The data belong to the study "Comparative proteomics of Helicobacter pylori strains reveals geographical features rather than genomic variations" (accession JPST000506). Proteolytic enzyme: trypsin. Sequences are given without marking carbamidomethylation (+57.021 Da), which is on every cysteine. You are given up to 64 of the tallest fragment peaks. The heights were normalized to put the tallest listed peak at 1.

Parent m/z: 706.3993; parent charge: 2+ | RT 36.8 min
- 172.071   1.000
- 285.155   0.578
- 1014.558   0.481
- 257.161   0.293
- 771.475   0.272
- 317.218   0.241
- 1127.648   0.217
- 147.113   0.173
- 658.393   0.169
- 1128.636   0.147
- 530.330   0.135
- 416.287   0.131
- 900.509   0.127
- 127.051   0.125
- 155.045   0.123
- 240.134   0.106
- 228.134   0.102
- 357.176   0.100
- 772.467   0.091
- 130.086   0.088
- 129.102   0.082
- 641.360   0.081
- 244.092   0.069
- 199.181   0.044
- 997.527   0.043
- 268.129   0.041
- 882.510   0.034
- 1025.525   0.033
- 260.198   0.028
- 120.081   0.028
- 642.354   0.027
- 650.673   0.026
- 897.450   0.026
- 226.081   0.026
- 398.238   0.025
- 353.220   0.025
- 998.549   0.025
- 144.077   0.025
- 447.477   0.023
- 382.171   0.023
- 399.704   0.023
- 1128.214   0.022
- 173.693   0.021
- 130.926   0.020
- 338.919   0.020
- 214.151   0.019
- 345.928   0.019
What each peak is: 172.071 b2 | 285.155 b3 | 1014.558 y9 | 257.161 a3 | 771.475 y7 | 317.218 y3 | 1127.648 y10 | 147.113 y1 | 658.393 y6 | 1128.636 y10 iso1 | 530.330 y5 | 416.287 y4 | 900.509 y8 | 155.045 b2-NH3 | 228.134 internal-NI | 357.176 internal-LNE | 772.467 y7 iso1 | 130.086 y1-NH3 | 129.102 y1-H2O | 641.360 y6-NH3 | 244.092 internal-NE | 997.527 y9-NH3 | 268.129 b3-NH3 | 882.510 y8-H2O | 260.198 y2 | 642.354 y6-NH3 iso1 | 226.081 internal-NE-H2O | 398.238 b4 | 144.077 a2
Possible peptides: {"GNILNELQNVGLK": "99%"}
Chemical formula: C61H106N18O20 | Backbone bonds with an ion: 11 of 12 | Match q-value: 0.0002 | Residues the ladder does not order: G1-N2